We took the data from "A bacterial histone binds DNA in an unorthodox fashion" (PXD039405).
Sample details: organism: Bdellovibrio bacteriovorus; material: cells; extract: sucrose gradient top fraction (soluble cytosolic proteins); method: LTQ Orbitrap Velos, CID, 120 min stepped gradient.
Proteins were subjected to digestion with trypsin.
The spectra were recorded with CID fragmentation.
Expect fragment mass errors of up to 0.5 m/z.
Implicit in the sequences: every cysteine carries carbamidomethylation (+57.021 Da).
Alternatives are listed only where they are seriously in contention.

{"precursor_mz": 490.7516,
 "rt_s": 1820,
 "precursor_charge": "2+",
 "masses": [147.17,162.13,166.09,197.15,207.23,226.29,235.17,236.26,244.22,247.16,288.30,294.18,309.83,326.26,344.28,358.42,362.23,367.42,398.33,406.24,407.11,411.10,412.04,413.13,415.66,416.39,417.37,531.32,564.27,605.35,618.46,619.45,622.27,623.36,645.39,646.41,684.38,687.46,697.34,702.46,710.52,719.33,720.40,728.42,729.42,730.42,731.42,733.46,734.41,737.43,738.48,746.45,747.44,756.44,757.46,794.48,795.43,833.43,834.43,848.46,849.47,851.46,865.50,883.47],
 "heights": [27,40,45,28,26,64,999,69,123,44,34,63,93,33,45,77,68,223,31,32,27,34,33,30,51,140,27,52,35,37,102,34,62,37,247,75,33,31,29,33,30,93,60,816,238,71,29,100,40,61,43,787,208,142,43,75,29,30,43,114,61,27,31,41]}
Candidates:
- PHTWTNPK | 99%
Modified residues: none; Theoretical neutral mass: 979.4876 Da; Bonds covered: 6 of 7; From protein: Lipoprotein (Bd3070, Q6MIS8); Residues: 167-174
Fragment matches: 147.17 = y1, 244.22 = y2, 645.39 = y5, 746.45 = y6, 883.47 = y7, 235.17 = b2, 623.36 = b5, 737.43 = b6, 834.43 = b7, 226.29 = y2-18, 728.42 = y6-18, 865.50 = y7-18, 605.35 = b5-18, 719.33 = b6-18, 207.23 = a2, 646.41 = y5 isotope, 747.44 = y6 isotope